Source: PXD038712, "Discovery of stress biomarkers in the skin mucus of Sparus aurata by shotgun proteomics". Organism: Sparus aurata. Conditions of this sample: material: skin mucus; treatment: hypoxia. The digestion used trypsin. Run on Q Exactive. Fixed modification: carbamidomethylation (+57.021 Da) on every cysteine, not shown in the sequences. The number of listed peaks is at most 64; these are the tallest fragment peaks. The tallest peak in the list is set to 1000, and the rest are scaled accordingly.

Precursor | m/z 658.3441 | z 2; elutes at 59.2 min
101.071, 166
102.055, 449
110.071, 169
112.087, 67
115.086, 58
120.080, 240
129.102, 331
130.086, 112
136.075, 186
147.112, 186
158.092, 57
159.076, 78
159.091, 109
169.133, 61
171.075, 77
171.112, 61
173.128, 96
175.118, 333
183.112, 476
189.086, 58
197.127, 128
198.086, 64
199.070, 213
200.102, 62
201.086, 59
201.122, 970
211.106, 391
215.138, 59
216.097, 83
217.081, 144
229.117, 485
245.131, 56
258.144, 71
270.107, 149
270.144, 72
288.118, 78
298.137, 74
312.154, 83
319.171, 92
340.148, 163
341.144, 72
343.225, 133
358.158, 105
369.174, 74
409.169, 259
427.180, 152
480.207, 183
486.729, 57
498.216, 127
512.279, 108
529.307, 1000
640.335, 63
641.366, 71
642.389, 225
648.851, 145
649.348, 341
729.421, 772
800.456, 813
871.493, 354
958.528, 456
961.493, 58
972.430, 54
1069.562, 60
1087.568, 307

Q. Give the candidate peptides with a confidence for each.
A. EVESAASLPLGSR
Estimated probability: 99%
Other possibilities: n/a

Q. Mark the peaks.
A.
m/z 102.06: a1
m/z 112.09: immonium R-NH3
m/z 158.09: y1-NH3
m/z 159.08: SA internal
m/z 171.11: LG internal
m/z 175.12: y1
m/z 189.09: ES-CO internal
m/z 199.07: ES-H2O internal
m/z 201.12: a2
m/z 211.11: b2-H2O
m/z 217.08: ES internal
m/z 229.12: b2
m/z 258.14: LGS internal
m/z 270.11: ESA-H2O internal
m/z 288.12: ESA internal
m/z 319.17: y3
m/z 340.15: b3-H2O
m/z 358.16: b3
m/z 427.18: b4-H2O
m/z 498.22: b5-H2O
m/z 512.28: y5-NH3
m/z 529.31: y5
m/z 642.39: y6
m/z 729.42: y7
m/z 800.46: y8
m/z 871.49: y9
m/z 958.53: y10
m/z 1069.56: y11-H2O
m/z 1087.57: y11